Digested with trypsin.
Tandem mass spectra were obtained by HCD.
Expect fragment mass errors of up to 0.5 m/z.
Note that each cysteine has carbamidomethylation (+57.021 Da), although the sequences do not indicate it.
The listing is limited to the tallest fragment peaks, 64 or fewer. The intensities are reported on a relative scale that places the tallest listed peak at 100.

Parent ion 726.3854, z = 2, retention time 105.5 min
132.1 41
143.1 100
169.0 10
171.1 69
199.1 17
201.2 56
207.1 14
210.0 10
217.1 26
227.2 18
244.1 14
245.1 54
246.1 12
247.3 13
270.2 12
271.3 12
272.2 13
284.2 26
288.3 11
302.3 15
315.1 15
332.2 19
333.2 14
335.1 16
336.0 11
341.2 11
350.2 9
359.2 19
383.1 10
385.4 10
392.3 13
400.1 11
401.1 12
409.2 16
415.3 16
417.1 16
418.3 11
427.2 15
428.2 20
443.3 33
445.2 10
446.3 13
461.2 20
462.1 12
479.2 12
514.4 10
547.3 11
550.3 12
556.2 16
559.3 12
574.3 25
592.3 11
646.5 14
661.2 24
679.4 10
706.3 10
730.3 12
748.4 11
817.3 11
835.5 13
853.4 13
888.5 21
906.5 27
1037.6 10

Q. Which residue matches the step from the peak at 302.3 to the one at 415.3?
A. The spacing of 113.0 matches leucine or isoleucine (L/I), whose residue mass is 113.1.

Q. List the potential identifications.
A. EDFSLSSSALIGLL
Confidence in the match: confident

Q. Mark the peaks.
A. 132.1: y1 | 302.3: y3 | 415.3: y4 | 392.3: b3 | 479.2: b4 | 592.3: b5 | 679.4: b6 | 853.4: b8 | 1037.6: b10 | 284.2: y3-H2O | 461.2: b4-H2O | 574.3: b5-H2O | 661.2: b6-H2O | 748.4: b7-H2O | 906.5: b9-H2O | 217.1: a2 | 227.2: b2-H2O or y2-H2O | 245.1: y2 or b2

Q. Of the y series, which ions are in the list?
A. y1, y3 and y4.

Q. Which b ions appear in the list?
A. b3, b4, b5, b6, b8 and b10.

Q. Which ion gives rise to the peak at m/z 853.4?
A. m/z 853.4: b8, the first 8 residues (EDFSLSSS), charge 1+.